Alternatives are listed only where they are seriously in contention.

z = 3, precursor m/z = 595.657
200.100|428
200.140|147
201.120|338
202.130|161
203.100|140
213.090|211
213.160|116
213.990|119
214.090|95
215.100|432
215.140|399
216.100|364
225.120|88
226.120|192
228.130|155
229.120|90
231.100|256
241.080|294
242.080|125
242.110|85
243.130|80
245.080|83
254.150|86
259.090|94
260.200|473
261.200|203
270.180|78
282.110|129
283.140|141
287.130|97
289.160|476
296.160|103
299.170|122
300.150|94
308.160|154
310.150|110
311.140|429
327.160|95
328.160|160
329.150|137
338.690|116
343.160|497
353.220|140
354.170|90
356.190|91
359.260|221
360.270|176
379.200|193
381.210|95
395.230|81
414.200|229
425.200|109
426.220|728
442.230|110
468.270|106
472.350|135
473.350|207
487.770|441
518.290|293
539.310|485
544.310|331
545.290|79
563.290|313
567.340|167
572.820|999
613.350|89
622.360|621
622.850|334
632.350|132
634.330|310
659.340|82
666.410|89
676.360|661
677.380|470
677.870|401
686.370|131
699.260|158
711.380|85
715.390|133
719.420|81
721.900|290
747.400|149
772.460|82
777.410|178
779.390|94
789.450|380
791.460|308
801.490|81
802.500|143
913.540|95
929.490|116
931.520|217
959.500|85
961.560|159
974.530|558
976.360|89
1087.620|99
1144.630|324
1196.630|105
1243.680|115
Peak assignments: y3 (289.160), y4 (426.220), y5 (539.310), y6 (676.360), y6 2+ (338.690), y7 (789.450), y7 2+ (395.230), y9 (974.530), y9 2+ (487.770), y10 (1087.620), y10 2+ (544.310), y11 (1144.630), y11 2+ (572.820), y12 (1243.680), y12 2+ (622.360), y14 2+ (721.900), b2 (215.100), b3 (343.160), b4 (414.200), b15 2+ (777.410), y6-NH3 (659.340), y13-NH3 2+ (677.870), internal-VGL (270.180), internal-VQA (299.170), internal-QAQ (328.160), internal-AQVG (356.190)
Candidate peptides:
* DVQAQVGLGQLHLHGGR (confident, 99%)
Mods: none
Elemental formula: C76H125N27O23
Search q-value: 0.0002
Neutral mass: 1783.949 Da
Residues whose order the peaks leave open: D1-V2, G9-Q10, G16-R17

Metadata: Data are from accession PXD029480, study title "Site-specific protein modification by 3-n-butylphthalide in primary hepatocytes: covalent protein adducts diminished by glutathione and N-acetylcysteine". The sample was prepared from Rattus norvegicus. The digestion used trypsin. The mass spectrometer used for acquisition was Q Exactive HF-X.